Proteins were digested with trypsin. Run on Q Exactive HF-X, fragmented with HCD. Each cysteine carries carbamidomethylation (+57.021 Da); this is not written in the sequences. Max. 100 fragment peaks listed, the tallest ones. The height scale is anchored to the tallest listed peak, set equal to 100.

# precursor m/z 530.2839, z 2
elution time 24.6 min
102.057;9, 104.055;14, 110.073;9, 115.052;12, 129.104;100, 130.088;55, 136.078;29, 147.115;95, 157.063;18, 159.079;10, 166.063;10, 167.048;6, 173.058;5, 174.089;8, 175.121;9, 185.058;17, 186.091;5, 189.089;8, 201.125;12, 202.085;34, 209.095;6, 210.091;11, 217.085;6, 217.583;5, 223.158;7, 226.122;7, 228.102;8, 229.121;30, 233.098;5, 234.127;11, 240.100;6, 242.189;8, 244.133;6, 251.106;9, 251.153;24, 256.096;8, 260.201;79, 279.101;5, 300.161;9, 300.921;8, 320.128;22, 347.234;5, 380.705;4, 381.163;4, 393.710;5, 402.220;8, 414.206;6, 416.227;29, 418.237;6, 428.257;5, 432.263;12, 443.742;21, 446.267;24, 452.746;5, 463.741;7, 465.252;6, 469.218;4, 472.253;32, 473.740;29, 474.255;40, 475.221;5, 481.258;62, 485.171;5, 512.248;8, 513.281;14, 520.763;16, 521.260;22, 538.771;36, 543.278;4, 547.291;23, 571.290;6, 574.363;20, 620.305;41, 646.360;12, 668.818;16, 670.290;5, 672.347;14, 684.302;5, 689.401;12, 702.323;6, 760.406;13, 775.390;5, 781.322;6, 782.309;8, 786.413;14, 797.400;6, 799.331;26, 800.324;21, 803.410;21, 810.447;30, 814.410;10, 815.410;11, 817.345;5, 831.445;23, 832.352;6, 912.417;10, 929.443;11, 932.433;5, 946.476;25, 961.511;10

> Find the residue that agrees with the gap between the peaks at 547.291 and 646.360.
Here the gap is 99.069, a match for valine (V) with its residue mass of 99.068.

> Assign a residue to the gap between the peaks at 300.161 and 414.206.
The residue mass of asparagine (N) is 114.043, which matches the gap of 114.045.

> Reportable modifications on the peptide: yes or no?
No, none to report.

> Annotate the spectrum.
102.057 [immonium E], 175.121 [y1], 201.125 [a2], 229.121 [b2], 300.161 [b3], 380.705 [y6²⁺], 414.206 [b4], 416.227 [y7²⁺], 432.263 [y3], 473.740 [y8²⁺], 513.281 [b5], 547.291 [y4], 646.360 [y5], 760.406 [y6], 814.410 [y7-NH3], 831.445 [y7], 929.443 [y8-NH3], 946.476 [y8]

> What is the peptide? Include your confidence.
IDANVDKER (near certain)

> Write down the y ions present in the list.
y1, y3, y4, y5, y6, y7 and y8.

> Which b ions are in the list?
b2, b3, b4 and b5.

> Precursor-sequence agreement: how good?
The deviation from the calculated m/z of 530.2751 is +16.6 ppm.